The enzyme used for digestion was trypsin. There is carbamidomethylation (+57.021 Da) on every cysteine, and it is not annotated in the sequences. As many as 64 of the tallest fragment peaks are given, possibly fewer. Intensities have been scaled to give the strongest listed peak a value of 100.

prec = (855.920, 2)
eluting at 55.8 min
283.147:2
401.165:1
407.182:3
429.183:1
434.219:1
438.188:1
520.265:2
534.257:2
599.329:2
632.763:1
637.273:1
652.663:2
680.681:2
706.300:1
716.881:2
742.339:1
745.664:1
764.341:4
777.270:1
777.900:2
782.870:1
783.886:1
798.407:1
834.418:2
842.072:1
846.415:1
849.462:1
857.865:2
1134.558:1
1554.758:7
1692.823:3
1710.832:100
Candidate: DYKLDEITDLATGEK
Certainty: good, 90%
Mods: none
Monoisotopic mass: 1709.8360 Da
Matched intensity: 71%
Backbone bonds with an ion: 6 of 14
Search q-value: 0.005
What each peak is: 434.219 y4 | 716.881 y13 2+ | 764.341 b6 | 782.870 b14 2+ | 798.407 y14 2+ | 834.418 y8 | 1710.832 parent